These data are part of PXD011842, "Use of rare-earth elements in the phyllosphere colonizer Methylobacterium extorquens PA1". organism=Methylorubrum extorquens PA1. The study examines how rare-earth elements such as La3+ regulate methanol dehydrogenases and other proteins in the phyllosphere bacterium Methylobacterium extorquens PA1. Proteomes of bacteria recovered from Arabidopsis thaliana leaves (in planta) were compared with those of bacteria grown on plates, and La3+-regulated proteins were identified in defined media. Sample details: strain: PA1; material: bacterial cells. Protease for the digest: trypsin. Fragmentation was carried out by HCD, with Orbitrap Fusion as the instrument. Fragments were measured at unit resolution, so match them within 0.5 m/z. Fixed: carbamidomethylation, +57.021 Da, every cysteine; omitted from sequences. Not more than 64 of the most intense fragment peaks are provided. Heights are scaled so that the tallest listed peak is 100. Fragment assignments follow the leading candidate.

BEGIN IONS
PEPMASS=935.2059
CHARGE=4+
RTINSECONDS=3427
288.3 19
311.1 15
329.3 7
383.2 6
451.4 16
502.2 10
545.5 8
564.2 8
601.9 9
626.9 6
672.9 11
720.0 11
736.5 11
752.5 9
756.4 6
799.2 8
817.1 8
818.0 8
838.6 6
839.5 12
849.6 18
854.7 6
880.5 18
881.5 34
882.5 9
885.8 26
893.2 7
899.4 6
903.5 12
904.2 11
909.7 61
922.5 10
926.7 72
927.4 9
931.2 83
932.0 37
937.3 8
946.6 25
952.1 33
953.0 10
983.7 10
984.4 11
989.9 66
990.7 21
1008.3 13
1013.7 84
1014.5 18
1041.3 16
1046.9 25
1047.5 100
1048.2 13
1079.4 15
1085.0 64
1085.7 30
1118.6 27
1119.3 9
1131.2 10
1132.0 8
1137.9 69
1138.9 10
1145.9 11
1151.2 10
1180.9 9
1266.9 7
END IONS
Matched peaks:
mz,ion
288.3,y2 +LR
752.5,y13++
1008.3,y18++
756.4,y20+++ +NH
799.2,y21+++ +E
880.5,y23+++ +EN
952.1,y25+++ +QS
989.9,y26+++ +L
329.3,b3 +EAQ
885.8,b9
1013.7,b10 +Q
1151.2,b32+++
854.7,y7-H2O
1085.7,y9-NH3
931.2,prec-H2O++++
First choice: EAQGTLTALQSENENHPDIADRASSETDRAIELR (prob. 90%)
Elemental formula: C152H249N49O61 | Theoretical neutral mass: 3736.7889 Da | Error: +1.5 ppm | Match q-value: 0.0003 | Organism: Methylorubrum extorquens | Stretches of unproven order: E1-Q3, G4-A8, E12-N13, N15-H16, P17-D21, R22-E32, L33-R34